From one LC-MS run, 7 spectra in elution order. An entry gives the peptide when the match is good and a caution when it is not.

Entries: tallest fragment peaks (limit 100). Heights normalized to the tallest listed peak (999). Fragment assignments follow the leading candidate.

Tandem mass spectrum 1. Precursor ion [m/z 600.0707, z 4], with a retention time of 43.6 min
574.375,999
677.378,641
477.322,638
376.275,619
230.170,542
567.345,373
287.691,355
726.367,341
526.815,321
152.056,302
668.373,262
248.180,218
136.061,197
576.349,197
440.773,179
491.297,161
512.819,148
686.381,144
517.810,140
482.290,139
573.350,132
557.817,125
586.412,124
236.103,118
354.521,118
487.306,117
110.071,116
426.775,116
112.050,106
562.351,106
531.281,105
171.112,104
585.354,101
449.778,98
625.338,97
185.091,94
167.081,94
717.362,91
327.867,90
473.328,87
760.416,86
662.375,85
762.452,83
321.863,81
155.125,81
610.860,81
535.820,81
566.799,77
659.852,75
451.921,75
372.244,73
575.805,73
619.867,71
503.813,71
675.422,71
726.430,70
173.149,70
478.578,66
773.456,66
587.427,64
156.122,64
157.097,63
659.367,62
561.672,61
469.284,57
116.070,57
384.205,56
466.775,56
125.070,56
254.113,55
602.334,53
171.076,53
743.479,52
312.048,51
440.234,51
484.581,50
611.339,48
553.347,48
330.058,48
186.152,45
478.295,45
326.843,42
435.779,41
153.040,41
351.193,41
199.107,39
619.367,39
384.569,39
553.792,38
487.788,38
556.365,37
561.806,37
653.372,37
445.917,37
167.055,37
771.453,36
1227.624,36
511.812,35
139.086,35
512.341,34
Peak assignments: 376.275 (y1 +K[TMT6plex]), 477.322 (y2 +T), 574.375 (y3 +P), 287.691 (y3^2), 675.422 (y4 +T), 762.452 (y5 +S), 531.281 (y8^2 +DPS), 659.852 (y11^2 +AVS), 587.427 (b1 +[TMT6plex]-K[TMT6plex]), 326.843 (b4^3 +SS[Phospho]H), 575.805 (b6^2 +TA), 384.205 (b6^3), 625.338 (b7^2 +V), 726.367 (b9^2 +SD), 484.581 (b9^3), 556.365 (y3-H2O), 743.479 (b3-H3PO4), 372.244 (b3-H3PO4^2), 440.773 (b4-H3PO4^2), 491.297 (b5-H3PO4^2), 526.815 (b6-H3PO4^2), 566.799 (b6-H2O^2), 576.349 (b7-H3PO4^2), 619.867 (b8-H3PO4^2), 677.378 (b9-H3PO4^2), 717.362 (b9-H2O^2), 157.097 (internal PS-CO), 167.081 (internal PS-H2O), 171.112 (internal AV), 185.091 (internal PS), 199.107 (internal TP), 110.071 (imm H), 230.170 (cleaved tag)
Peptide: [TMT6plex]-K[TMT6plex]SS[Phospho]HTAVSDPSSTPTK[TMT6plex] (prob. 60%); alternatively [TMT6plex]-K[TMT6plex]S[Phospho]SHTAVSDPSSTPTK[TMT6plex] (prob. 35%)
Positional isomers that this scan does not fully resolve.

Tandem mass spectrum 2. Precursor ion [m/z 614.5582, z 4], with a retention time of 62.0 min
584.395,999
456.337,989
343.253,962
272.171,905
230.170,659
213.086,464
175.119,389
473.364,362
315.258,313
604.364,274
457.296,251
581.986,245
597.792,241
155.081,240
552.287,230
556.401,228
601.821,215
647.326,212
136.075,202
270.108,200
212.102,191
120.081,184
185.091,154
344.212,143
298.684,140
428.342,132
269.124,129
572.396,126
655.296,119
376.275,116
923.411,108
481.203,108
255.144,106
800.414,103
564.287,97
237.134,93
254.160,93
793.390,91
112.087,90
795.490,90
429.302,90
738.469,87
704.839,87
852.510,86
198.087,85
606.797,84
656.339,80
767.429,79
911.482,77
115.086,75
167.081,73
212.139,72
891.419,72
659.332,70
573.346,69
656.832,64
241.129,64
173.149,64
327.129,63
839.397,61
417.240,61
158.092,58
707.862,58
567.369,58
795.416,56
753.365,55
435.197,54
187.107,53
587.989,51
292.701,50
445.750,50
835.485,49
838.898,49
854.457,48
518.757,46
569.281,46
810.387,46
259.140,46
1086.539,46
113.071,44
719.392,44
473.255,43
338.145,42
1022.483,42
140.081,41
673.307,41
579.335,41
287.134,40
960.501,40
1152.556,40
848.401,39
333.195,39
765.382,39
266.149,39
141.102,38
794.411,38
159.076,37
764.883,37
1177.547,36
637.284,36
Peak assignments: 175.119 (y1 +R), 272.171 (y2 +P), 343.253 (b1 +[TMT6plex]-L), 456.337 (b2 +L), 584.395 (b3 +Q), 738.469 (b5 +PG), 795.490 (b6 +G), 852.510 (b7 +G), 158.092 (y1-NH3), 254.160 (y2-H2O), 255.144 (y2-NH3), 655.296 (y6-H3PO4), 518.757 (y10-H3PO4^2), 569.281 (y11-H3PO4^2), 597.792 (y12-H3PO4^2), 647.326 (y13-H3PO4^2), 704.839 (y14-H3PO4^2), 753.365 (y15-H3PO4^2), 810.387 (y17-H3PO4^2), 838.898 (y18-H3PO4^2), 567.369 (b3-NH3), 835.485 (b7-NH3), 315.258 (a1), 428.342 (a2), 556.401 (a3), 155.081 (internal PG), 159.076 (internal GT), 185.091 (internal PD-CO), 212.102 (internal PGG), 213.086 (internal PD), 269.124 (internal PGGG), 270.108 (internal GPD), 287.134 (internal GTGA), 327.129 (internal GGPD), 481.203 (internal PGGGPD), 112.087 (imm R-NH3), 230.170 (cleaved tag), 839.397 (y18-H3PO4^2 13C)
Peptide: [TMT6plex]-LLQPGGGPDVGTGAPRPGC[Carbamidomethyl]S[Phospho]PR (prob. 95%)
Molecular formula: C98[13C]4H169N31[15N]O34PS | Explained intensity: 62% | Residues whose order the peaks leave open: P4-G5, P8-S20

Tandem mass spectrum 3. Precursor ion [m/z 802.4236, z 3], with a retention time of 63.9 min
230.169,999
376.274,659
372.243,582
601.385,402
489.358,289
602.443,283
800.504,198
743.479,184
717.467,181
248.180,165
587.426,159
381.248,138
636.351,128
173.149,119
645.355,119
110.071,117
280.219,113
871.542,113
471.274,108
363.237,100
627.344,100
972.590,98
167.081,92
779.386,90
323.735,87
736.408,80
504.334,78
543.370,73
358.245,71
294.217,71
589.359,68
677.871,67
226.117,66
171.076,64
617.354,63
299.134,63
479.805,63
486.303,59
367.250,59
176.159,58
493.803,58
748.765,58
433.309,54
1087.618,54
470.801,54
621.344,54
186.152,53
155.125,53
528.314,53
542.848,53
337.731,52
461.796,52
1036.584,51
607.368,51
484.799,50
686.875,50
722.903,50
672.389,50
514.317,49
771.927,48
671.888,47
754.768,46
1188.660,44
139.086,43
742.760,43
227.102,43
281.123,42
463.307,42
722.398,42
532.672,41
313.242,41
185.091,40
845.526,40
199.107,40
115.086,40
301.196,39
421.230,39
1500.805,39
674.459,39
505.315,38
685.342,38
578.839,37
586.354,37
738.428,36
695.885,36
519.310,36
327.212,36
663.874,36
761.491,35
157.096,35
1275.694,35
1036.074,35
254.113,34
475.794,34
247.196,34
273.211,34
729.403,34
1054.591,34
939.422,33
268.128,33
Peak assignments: 376.274 (y1 +K[TMT6plex]), 489.358 (y2 +L), 602.443 (y3 +L), 717.467 (y4 +D), 1036.584 (y7 +TAM[Oxidation]), 587.426 (b1 +[TMT6plex]-K[TMT6plex]), 294.217 (b1^2), 674.459 (b2 +S), 337.731 (b2^2), 421.230 (b3^2 +S[Phospho]), 685.342 (b8^2), 800.504 (y5-CH4SO), 871.542 (y6-CH4SO), 972.590 (y7-CH4SO), 1087.618 (y8-CH4SO), 1188.660 (y9-CH4SO), 1275.694 (y10-CH4SO), 1500.805 (y12-CH4SO), 743.479 (b3-H3PO4), 372.243 (b3-H3PO4^2), 484.799 (b5-H3PO4^2), 528.314 (b6-H3PO4^2), 578.839 (b7-H3PO4^2), 636.351 (b8-H3PO4^2), 686.875 (b9-H3PO4^2), 722.398 (b10-H3PO4^2), 230.169 (cleaved tag), 722.903 (b10-H3PO4^2 13C)
Peptide: [TMT6plex]-K[TMT6plex]SS[Phospho]PQSTDTAM[Oxidation]DLLK[TMT6plex] (prob. 75%); alternatively [TMT6plex]-K[TMT6plex]SSPQS[Phospho]TDTAM[Oxidation]DLLK[TMT6plex] (prob. 20%)
Positional isomers that this scan does not fully resolve.

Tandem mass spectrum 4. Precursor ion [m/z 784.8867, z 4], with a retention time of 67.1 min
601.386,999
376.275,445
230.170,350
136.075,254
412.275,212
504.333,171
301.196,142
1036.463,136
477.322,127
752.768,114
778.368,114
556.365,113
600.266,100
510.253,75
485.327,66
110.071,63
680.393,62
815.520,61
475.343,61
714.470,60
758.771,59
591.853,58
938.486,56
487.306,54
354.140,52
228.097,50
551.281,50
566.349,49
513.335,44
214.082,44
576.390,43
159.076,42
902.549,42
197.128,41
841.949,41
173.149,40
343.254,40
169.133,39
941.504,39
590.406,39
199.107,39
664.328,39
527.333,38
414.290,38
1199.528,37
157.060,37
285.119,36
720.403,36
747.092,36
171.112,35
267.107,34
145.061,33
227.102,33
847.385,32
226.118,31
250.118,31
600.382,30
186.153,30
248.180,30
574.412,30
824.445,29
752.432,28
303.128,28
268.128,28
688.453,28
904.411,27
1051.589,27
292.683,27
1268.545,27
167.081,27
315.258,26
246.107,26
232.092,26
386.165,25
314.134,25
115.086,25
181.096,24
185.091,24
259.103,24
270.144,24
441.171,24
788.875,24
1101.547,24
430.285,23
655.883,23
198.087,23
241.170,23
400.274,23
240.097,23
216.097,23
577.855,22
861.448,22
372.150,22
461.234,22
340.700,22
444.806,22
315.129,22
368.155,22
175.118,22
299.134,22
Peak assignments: 376.275 (y1 +K[TMT6plex]), 504.333 (y2 +Q), 601.386 (y3 +P), 301.196 (y3^2), 714.470 (y4 +I), 815.520 (y5 +T), 343.254 (b1 +[TMT6plex]-L), 510.253 (b2 +S[Phospho]), 664.328 (b4 +PG), 778.368 (b5 +N), 1036.463 (b8 +SGN), 1199.528 (b9 +Y), 487.306 (y2-NH3), 292.683 (y3-NH3^2), 412.275 (b2-H3PO4), 566.349 (b4-H3PO4), 680.393 (b5-H3PO4), 847.385 (b6-H2O), 824.445 (b7-H3PO4), 904.411 (b7-H2O), 938.486 (b8-H3PO4), 1101.547 (b9-H3PO4), 1268.545 (b10-H2O), 315.258 (a1), 145.061 (internal SG), 159.076 (internal AS), 198.087 (internal SGA-H2O), 214.082 (internal SSG-H2O), 216.097 (internal SGA), 226.118 (internal PQ), 228.097 (internal ASS-H2O), 232.092 (internal SSG), 246.107 (internal ASS), 259.103 (internal GNS), 303.128 (internal SSGA), 136.075 (imm Y), 230.170 (cleaved tag)
Peptide: [TMT6plex]-LS[Phospho]PGNSGNYSSGASSASASGSSVTIPQK[TMT6plex] (prob. 90%)
Molecular formula: C122[13C]8H213N34[15N]2O51P | Explained intensity: 62% | Residues whose order the peaks leave open: P3-G4, S6-N8, S10-V23

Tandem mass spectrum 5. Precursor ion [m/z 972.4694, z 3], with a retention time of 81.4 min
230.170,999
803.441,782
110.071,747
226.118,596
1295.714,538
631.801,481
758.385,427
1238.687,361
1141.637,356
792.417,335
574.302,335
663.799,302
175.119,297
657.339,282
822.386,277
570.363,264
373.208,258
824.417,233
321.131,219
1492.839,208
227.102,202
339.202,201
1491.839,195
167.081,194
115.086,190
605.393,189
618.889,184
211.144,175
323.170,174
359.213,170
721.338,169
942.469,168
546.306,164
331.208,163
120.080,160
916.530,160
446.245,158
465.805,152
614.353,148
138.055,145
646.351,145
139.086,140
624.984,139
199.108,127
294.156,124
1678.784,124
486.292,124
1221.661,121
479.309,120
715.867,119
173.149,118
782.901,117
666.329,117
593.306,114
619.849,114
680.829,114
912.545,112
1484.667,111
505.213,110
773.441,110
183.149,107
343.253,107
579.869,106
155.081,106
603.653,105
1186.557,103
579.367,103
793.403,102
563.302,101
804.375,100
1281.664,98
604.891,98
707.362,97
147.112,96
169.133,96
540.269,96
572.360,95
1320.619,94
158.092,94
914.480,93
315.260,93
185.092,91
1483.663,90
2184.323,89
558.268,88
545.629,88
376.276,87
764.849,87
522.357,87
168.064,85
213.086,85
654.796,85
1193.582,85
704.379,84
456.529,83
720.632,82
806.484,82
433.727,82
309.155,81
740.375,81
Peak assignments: 175.119 (y1 +R), 593.306 (y5), 803.441 (y7 +PI), 916.530 (y8 +L), 1141.637 (y10 +PQ), 1238.687 (y11 +P), 619.849 (y11^2), 1295.714 (y12 +G), 1491.839 (y14 +PV), 359.213 (b1 +[TMT6plex]-E), 446.245 (b2 +S), 574.302 (b3 +Q), 721.338 (b4 +M[Oxidation]), 822.386 (b5 +T), 158.092 (y1-NH3), 1221.661 (y11-NH3), 657.339 (b4-CH4SO), 758.385 (b5-CH4SO), 804.375 (b5-H2O), 663.799 (b11-H3PO4^2), 546.306 (a3), 323.170 (internal PPQ), 339.202 (internal PQL), 110.071 (imm H), 230.170 (cleaved tag), 1492.839 (y14 13C)
Peptide: [TMT6plex]-ESQM[Oxidation]TPS[Phospho]HGGSPVGPPQLPIMSSLR (prob. 55%); alternatively [TMT6plex]-ESQM[Oxidation]TPSHGGS[Phospho]PVGPPQLPIMSSLR (prob. 40%)
Positional isomers that this scan does not fully resolve.

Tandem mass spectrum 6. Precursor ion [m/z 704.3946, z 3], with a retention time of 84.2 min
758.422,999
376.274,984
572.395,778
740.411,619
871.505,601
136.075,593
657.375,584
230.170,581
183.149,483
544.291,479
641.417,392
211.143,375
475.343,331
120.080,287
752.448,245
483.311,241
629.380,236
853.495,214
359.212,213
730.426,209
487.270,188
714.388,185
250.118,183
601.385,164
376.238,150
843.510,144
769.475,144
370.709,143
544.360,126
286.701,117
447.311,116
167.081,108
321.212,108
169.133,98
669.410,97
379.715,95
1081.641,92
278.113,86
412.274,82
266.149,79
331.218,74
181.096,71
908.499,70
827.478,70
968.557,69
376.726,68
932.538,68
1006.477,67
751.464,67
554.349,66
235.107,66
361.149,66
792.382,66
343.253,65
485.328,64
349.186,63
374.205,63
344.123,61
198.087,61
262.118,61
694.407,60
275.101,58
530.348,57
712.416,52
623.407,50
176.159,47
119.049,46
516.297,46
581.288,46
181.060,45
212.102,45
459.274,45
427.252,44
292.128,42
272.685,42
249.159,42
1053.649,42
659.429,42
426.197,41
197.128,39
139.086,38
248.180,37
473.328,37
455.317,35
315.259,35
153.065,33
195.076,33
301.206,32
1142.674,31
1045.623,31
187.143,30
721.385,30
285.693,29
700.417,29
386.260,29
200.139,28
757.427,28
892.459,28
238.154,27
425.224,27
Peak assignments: 376.274 (y1 +K[TMT6plex]), 475.343 (y2 +V), 572.395 (y3 +P), 286.701 (y3^2), 359.212 (b1 +[TMT6plex]-E), 487.270 (b2 +Q), 544.291 (b3 +G), 657.375 (b4 +L), 758.422 (b5 +T), 871.505 (b6 +L), 968.557 (b7 +P), 1081.641 (b8 +L), 641.417 (y4-H3PO4), 721.385 (y4-H2O), 321.212 (y4-H3PO4^2), 769.475 (y5-H3PO4), 425.224 (y5-H2O^2), 932.538 (y6-H3PO4), 1045.623 (y7-H3PO4), 1142.674 (y8-H3PO4), 740.411 (b5-H2O), 853.495 (b6-H2O), 331.218 (a1), 459.274 (a2), 516.297 (a3), 629.380 (a4), 730.426 (a5), 843.510 (a6), 1053.649 (a8), 169.133 (internal PV-CO), 183.149 (internal LP-CO), 197.128 (internal PV), 211.143 (internal LP), 292.128 (internal YQ), 374.205 (internal PLY), 136.075 (imm Y), 230.170 (cleaved tag)
Peptide: [TMT6plex]-EQGLTLPLYQS[Phospho]PVK[TMT6plex] (prob. 90%)
Molecular formula: C88[13C]8H158N19[15N]2O29P | Explained intensity: 69% | Residues whose order the peaks leave open: Y9-S11

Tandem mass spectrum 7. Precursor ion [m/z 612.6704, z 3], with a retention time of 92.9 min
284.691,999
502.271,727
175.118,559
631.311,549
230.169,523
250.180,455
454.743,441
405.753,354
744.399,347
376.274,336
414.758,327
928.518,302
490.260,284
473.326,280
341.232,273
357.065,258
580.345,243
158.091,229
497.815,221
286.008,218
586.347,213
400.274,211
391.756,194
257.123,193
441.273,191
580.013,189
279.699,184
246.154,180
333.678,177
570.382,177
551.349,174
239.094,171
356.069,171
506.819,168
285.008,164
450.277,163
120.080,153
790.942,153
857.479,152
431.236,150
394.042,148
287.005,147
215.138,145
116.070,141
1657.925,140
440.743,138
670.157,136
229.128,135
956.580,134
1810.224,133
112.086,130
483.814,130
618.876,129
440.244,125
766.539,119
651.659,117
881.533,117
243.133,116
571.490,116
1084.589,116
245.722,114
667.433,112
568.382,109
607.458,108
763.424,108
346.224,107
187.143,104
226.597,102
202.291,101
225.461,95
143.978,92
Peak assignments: 175.118 (y1 +R), 246.154 (y2 +A), 431.236 (y4 +GQ), 502.271 (y5 +A), 631.311 (y6 +E), 744.399 (y7 +L), 857.479 (y8 +L), 928.518 (y9 +A), 250.180 (b2^2 +[TMT6plex]-IR), 333.678 (b3^2 +S[Phospho]), 454.743 (b5^2 +IE), 490.260 (b6^2 +A), 158.091 (y1-NH3), 229.128 (y2-NH3), 284.691 (b3-H3PO4^2), 341.232 (b4-H3PO4^2), 405.753 (b5-H3PO4^2), 881.533 (b6-H3PO4), 441.273 (b6-H3PO4^2), 497.815 (b7-H3PO4^2), 618.876 (b9-H3PO4^2), 580.013 (precursor-H3PO4^3), 215.138 (internal IE-CO), 243.133 (internal IE), 257.123 (internal AGQ), 112.086 (imm R-NH3), 230.169 (cleaved tag), 580.345 (precursor-H3PO4^3 13C)
Peptide: [TMT6plex]-IRS[Phospho]IEALLEAGQAR (prob. 99%)
Molecular formula: C73[13C]4H136N22[15N]O26P | Explained intensity: 56% | Residues whose order the peaks leave open: I1-R2, I4-E5, G11-Q12

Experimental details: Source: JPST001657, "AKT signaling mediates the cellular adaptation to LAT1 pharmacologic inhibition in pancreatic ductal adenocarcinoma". Sample: Homo sapiens. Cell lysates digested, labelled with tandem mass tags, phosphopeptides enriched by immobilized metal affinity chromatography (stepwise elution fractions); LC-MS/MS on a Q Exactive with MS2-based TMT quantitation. The protein sample was treated with trypsin for digestion. MS used: Q Exactive.